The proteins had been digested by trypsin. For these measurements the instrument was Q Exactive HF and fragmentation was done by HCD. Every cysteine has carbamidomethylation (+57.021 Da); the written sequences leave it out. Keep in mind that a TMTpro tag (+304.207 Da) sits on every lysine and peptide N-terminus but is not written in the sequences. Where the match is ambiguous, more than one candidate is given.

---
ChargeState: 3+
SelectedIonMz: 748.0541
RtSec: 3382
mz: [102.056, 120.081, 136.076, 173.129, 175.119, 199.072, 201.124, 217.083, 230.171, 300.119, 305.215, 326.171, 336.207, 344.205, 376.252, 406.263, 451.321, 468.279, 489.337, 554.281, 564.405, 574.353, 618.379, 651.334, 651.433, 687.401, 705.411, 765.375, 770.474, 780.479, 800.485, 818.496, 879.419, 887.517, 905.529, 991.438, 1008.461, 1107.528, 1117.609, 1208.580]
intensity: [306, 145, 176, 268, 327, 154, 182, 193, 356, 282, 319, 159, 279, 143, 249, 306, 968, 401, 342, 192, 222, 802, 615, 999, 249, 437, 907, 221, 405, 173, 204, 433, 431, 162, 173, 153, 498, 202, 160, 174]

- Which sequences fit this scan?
  AIESISETVENNPGGHQR
How sure: 0.99
Could also be: n/a

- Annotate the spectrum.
  E immonium at 102.06, internal SI-28 at 173.13, y(1) at 175.12, internal ES-18 at 199.07, internal SI at 201.12, internal ES at 217.08, cleaved tag at 305.22, y(6)^2 at 326.17, b(1) at 376.25, b(2) at 489.34, y(5) at 554.28, b(3) at 618.38, y(6) at 651.33, b(4)-18 at 687.40, b(4) at 705.41, y(7) at 765.38, b(5)-18 at 800.49, b(5) at 818.50, y(8) at 879.42, b(6)-18 at 887.52, b(6) at 905.53, y(9)-17 at 991.44, y(9) at 1008.46, y(10) at 1107.53, b(8)-18 at 1117.61, y(11) at 1208.58

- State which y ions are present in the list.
  y1, y5, y6, y7, y8, y9, y10 and y11.

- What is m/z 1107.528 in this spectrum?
  m/z 1107.528, ion y(10), the last 10 residues (VENNPGGHQR), charge 1+.